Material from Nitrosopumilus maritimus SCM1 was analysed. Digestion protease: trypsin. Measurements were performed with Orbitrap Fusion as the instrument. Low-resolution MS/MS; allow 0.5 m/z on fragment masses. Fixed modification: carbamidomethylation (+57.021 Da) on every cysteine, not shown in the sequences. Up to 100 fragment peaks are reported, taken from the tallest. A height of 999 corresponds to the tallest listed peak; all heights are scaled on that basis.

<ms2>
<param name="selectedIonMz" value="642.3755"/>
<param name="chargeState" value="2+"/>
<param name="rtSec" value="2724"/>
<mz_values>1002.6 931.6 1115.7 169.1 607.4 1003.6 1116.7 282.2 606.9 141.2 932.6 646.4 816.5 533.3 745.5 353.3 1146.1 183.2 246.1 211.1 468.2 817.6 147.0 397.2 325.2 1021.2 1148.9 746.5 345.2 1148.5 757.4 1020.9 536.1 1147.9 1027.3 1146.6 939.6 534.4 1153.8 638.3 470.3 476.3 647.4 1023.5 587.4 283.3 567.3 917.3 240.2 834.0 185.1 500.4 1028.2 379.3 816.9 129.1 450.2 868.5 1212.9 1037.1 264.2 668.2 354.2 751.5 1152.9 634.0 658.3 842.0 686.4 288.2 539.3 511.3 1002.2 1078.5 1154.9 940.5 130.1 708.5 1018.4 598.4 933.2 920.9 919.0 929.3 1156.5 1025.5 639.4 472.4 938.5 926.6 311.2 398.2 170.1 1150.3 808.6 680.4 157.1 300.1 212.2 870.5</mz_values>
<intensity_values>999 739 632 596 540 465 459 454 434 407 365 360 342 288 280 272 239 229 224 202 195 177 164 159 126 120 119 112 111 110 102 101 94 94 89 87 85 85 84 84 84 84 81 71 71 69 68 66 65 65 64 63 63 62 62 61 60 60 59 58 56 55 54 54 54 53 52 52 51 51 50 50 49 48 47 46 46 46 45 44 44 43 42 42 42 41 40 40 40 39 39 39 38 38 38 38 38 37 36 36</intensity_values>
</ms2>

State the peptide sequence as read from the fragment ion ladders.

The 2+ precursor ion, m/z 642.3755, has neutral mass 1282.736 Da.

Here is the y series, read from the C-terminus and starting from water plus a proton (19.018):
y1 147.0: +128.0 = K/Q
y2 246.1: +99.1 = V
y3 345.2: +99.1 = V
y4 476.3: +131.1 = M
y5 533.3: +57.0 = G
y6 646.4: +113.1 = L/I
y7 745.5: +99.1 = V
y8 816.5: +71.0 = A
y9 931.6: +115.1 = D
y10 1002.6: +71.0 = A
y11 1115.7: +113.1 = L/I
From the final y ion to the full peptide (MH+): 168.0 = tentatively A + P, order unknown

Start at 1.007 (a proton) and follow the b series from the N-terminus:
b2 169.1: +168.1 = tentatively A + P, order unknown
b3 282.2: +113.1 = L/I
b4 353.3: +71.1 = A
b5 468.2: +114.9 = D
b6 539.3: +71.1 = A
b7 638.3: +99.0 = V
b8 751.5: +113.2 = L/I
b9 808.6: +57.1 = G
b10 939.6: +131.0 = M
Whole peptide (MH+, less water) minus the last b ion: 326.1 = perhaps Y + Y

Together the steps give <168.1>LADAVLGMVV(K/Q), with each open stretch written as its mass. Mass does not tell L from I, so L stands for either.

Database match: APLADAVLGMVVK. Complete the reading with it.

- AP: calculated 168.090, observed 168.1
The whole peptide comes to 1282.732 Da, against 1282.736 measured.

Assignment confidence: 99%
Fragment matches:
ion	m/z
y1 +K	147.0
y2 +V	246.1
y3 +V	345.2
y4 +M	476.3
y5 +G	533.3
y6 +L	646.4
y7 +V	745.5
y8 +A	816.5
y9 +D	931.6
y10 +A	1002.6
y11 +L	1115.7
y12(2+) +P	606.9
b2 +AP	169.1
b3 +L	282.2
b4 +A	353.3
b5 +D	468.2
b6 +A	539.3
b7 +V	638.3
b8 +L	751.5
b9 +G	808.6
b10 +M	939.6
y1-H2O	129.1
b3-H2O	264.2
b5-H2O	450.2
a2	141.2
a4	325.2
b4+i	354.2
y5+i	534.4
b7+i	639.4
y6+i	647.4
y7+i	746.5
y9+i	932.6
b10+i	940.5
y10+i	1003.6
y11+i	1116.7